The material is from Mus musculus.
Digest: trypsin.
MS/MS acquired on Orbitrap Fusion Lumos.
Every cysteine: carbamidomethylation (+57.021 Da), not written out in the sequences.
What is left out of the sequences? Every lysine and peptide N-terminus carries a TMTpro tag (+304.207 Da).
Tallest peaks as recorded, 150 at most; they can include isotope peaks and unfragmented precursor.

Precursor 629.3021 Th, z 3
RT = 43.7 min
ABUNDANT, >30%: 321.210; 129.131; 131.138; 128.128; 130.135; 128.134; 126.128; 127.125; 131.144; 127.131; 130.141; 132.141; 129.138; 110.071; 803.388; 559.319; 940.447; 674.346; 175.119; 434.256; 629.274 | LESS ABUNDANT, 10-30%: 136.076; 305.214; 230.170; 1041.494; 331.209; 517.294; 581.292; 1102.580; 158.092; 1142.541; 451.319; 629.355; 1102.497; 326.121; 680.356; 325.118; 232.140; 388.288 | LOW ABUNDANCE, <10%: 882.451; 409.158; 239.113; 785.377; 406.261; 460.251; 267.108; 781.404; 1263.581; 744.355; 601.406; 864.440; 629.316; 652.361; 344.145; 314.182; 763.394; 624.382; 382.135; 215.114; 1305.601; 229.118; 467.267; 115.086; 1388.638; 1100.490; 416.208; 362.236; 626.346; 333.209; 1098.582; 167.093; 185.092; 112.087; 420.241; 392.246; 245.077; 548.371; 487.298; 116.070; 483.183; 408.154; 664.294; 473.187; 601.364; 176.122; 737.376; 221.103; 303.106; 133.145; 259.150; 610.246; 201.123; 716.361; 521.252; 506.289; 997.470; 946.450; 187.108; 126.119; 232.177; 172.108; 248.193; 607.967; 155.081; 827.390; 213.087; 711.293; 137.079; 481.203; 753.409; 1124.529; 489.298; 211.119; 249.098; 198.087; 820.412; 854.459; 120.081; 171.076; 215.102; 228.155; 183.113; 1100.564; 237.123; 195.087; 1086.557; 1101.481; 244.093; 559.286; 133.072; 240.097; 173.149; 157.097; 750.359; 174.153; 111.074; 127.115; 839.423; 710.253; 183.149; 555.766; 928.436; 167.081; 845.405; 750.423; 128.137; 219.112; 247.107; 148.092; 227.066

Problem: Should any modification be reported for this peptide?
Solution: Yes. On the peptide: oxidation on M2.

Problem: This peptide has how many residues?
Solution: 13 amino acid residues.

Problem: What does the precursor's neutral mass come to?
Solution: Neutral mass = 3 × (m/z − 1.00728) = 1884.884 Da.

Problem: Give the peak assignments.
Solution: imm(H) 110.071, imm(H)+i 111.074, imm(R-NH3) 112.087, tag reporter 126.119, tag reporter 126.128, tag reporter 127.125, tag reporter 127.131, tag reporter 128.128, tag reporter 128.134, tag reporter 128.137, tag reporter 129.131, tag reporter 129.138, tag reporter 130.135, tag reporter 130.141, tag reporter 131.138, tag reporter 131.144, tag reporter 132.141, tag reporter 133.145, imm(Y) 136.076, imm(Y)+i 137.079, int. VG 157.097, y1-NH3 158.092, y1 175.119, y1+i 176.122, int. DV-CO 187.108, int. VE-CO 201.123, int. TH-CO 211.119, int. DV 215.102, y2-NH3 215.114, int. TH-H2O 221.103, int. ED-H2O 227.066, int. VE 229.118, y2 232.140, int. TH 239.113, int. ED 245.077, int. HE-H2O 249.098, int. HE 267.108, tag ion 305.214, y3-NH3 314.182, y3 331.209, int. EDV 344.145, int. HED 382.135, a1 406.261, b1 434.256, y4 460.251, int. EDVE 473.187, int. HEDV 481.203, int. THED 483.183, b2-CH4SO 517.294, y9^2 521.252, y5 559.319, b2 581.292, p-CH4SO^3 607.967, b8^2 664.294, y6 674.346, b3-CH4SO 680.356, a3 716.361, b3 744.355, b4-CH4SO 781.404, y7-H2O 785.377, y7 803.388, b4-H2O 827.390, b4 845.405, b5-CH4SO 882.451, b5-H2O 928.436, y8 940.447, b5 946.450, y9 1041.494, y10-H2O 1124.529, y10 1142.541, b8-CH4SO 1263.581, y11 1305.601, y12-CH4SO 1388.638

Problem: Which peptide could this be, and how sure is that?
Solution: EM[Oxidation]YTTHEDVEVGR
Estimated confidence: very strong

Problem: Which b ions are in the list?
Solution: b1, b2, b3, b4, b5 and b8.

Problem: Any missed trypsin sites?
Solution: Missed sites: 0.

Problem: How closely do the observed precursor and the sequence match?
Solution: From the calculated m/z, 629.3022, an error of -0.2 ppm follows.